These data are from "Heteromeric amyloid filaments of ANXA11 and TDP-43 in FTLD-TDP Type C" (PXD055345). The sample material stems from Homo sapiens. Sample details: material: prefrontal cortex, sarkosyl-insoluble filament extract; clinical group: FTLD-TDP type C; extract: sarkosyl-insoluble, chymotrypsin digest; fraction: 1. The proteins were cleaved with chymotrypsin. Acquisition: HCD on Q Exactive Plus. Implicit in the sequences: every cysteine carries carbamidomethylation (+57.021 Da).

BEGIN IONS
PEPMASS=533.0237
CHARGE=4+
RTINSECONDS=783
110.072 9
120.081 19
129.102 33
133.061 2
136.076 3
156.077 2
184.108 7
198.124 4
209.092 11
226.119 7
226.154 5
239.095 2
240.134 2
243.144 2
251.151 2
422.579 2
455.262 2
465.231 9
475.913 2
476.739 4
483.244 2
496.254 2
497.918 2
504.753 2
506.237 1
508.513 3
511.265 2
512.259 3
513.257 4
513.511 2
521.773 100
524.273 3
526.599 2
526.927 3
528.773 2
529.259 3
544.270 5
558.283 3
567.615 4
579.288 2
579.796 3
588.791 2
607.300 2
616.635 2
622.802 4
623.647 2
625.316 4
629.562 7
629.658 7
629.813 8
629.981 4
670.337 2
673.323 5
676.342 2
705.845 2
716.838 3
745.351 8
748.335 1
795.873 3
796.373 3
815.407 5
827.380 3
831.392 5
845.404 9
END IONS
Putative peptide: NKPKATGSTSDPGNRNRSEL
Confidence in the match: secure, 99%
Close rivals: nothing close
Mods: none
Elemental formula: C85H145N31O33
Theoretical neutral mass: 2128.0621 Da
Matched intensity: 43%
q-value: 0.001
From protein: Ubiquitin carboxyl-terminal hydrolase CYLD (CYLD, Q9NQC7)
Taxon: Homo sapiens
Measured neutral mass: 2128.066 Da
Specificity: one end was not made by the enzyme
Residues whose order the peaks leave open: N1-K2, P3-K4, P12-S18, E19-L20
Assignments: b2-NH3 (226.119), internal KP (226.154), b2 (243.144), internal PKATG (455.262), y9-NH3 2+ (513.257), y9 2+ (521.773), b11 2+ (544.270), y10 2+ (579.288), y11 2+ (622.802), b18 3+ (623.647), y12 2+ (673.323), y13 2+ (716.838), y14 2+ (745.351), y15 2+ (795.873), y15 2+ isotope (796.373), y16 2+ (831.392)